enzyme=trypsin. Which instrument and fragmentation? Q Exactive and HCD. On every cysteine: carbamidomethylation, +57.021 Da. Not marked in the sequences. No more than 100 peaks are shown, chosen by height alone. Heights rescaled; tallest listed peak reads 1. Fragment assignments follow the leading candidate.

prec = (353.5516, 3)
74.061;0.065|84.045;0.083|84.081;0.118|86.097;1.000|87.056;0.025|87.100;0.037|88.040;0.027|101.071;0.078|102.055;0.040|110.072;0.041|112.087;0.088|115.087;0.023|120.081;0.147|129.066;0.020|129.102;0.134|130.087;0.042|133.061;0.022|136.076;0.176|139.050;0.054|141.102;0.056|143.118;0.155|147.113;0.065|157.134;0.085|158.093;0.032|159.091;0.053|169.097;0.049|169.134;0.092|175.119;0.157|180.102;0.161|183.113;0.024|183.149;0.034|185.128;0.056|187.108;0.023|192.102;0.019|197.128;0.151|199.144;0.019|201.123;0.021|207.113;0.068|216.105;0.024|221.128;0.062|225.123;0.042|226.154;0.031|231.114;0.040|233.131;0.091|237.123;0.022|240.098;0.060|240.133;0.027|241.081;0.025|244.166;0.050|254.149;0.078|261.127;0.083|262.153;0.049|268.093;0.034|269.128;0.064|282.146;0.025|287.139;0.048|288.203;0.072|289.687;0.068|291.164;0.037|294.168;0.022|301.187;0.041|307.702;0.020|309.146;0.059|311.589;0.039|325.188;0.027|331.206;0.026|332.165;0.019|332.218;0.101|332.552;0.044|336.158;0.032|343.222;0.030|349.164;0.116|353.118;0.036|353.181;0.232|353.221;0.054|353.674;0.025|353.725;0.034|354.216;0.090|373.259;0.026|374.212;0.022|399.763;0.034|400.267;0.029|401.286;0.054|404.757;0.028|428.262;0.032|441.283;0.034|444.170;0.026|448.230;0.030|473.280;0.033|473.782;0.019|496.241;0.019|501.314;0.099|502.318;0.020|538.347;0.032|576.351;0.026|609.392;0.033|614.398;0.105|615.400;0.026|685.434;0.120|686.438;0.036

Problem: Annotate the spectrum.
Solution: y1 at 147.113, y1^2 at 74.061, y2 at 244.166, y4 at 501.314, y5 at 614.398, y5^2 at 307.702, y6 at 685.434, y6^2 at 343.222, y7^2 at 399.763, y8^2 at 473.280, b2 at 261.127, b3 at 374.212, y1-H2O at 129.102, y1-NH3 at 130.087, y2-H2O at 226.154, y8-CH4SO^2 at 441.283, b2-CH4SO at 197.128, a2 at 233.131, parent-CH4SO^3 at 332.218, int M(ox)LA at 332.165, Imm-K-NH3 at 84.081, Imm-L/I at 86.097, Imm-R-NH3 at 112.087, Imm-L/I isotope at 87.100, parent-CH4SO^3 isotope at 332.552, y7^2 isotope at 400.267, y8^2 isotope at 473.782, y4 isotope at 502.318, y5 isotope at 615.400, y6 isotope at 686.438

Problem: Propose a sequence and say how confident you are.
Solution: LM(ox)LALTRPK 99%

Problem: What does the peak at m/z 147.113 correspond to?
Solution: m/z 147.113 is assigned as y1, that is, the last residue (K), charge 1+.

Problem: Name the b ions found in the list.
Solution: b2 and b3.